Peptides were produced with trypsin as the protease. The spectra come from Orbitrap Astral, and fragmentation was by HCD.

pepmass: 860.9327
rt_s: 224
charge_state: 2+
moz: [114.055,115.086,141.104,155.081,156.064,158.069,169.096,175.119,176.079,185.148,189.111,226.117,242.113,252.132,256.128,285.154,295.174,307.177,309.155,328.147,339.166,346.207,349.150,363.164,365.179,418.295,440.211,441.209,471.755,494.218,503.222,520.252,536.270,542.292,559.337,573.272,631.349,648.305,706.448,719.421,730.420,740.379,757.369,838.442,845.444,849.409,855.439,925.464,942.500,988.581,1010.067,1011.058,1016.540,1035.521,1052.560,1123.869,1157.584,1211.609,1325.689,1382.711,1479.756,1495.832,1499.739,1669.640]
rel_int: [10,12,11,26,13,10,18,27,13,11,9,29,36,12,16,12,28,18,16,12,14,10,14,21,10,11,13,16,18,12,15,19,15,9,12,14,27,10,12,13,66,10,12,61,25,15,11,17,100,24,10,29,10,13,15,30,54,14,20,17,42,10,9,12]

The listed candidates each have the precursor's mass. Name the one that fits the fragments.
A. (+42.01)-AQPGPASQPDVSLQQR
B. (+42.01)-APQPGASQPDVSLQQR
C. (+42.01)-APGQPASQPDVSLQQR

A, (+42.01)-AQPGPASQPDVSLQQR. The b and y ions that match come to 14 for A, 10 for B and 9 for C.

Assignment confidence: very strong
Marked peaks:
114.055 b1
155.081 internal PG
169.096 internal PA
175.119 y1
226.117 internal QP
242.113 b2
252.132 internal PGP
256.128 internal PAS
339.166 b3
440.211 internal QPDV
471.755 y8 2+
631.349 y5
730.420 y6
740.379 y14 2+
845.444 y7
925.464 y8-NH3
942.500 y8
1052.560 y9-H2O
1157.584 y10
1211.609 y11-NH3
1325.689 y12
1382.711 y13
1479.756 y14